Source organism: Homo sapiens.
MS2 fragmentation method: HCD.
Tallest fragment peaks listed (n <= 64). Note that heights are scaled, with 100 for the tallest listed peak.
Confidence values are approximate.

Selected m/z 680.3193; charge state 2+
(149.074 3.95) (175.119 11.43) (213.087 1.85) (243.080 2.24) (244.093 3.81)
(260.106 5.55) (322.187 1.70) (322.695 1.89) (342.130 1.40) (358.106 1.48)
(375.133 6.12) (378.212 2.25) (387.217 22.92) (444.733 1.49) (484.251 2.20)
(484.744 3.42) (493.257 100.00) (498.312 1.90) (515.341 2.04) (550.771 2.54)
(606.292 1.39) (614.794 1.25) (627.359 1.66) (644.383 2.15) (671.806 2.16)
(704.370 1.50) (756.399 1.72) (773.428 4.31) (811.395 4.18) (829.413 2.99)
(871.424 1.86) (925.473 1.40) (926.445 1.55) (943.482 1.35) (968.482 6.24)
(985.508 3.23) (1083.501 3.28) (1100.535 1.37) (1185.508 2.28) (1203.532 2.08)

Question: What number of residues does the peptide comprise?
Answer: Residue count: 11.

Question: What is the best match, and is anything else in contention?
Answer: MQDPDEEALRR
Probability correct: 0.99

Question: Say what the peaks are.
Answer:
m/z 175.119: y1
m/z 213.087: int. DP
m/z 243.080: b2-NH3
m/z 244.093: int. QD
m/z 260.106: b2
m/z 322.695: y5(2+)
m/z 342.130: int. PDE
m/z 358.106: b3-NH3
m/z 375.133: b3
m/z 378.212: y6-H2O(2+)
m/z 387.217: y6(2+)
m/z 444.733: y7(2+)
m/z 484.251: y8-H2O(2+)
m/z 484.744: y8-NH3(2+)
m/z 493.257: y8(2+)
m/z 498.312: y4-NH3
m/z 515.341: y4
m/z 550.771: y9(2+)
m/z 606.292: y10-NH3(2+)
m/z 614.794: y10(2+)
m/z 627.359: y5-NH3
m/z 644.383: y5
m/z 671.806: precursor-NH3(2+)
m/z 756.399: y6-NH3
m/z 773.428: y6
m/z 871.424: y7-NH3
m/z 968.482: y8-NH3
m/z 985.508: y8
m/z 1083.501: y9-NH3
m/z 1100.535: y9

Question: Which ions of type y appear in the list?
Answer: y1, y4, y5, y6, y7, y8, y9 and y10.

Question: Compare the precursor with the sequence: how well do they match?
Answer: Against the calculated m/z of 680.3197, the error is -0.6 ppm.

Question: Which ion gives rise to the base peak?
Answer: Assignment for m/z 493.257: y8(2+), i.e. the last 8 residues (PDEEALRR), charge 2+.

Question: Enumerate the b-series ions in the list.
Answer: b2 and b3.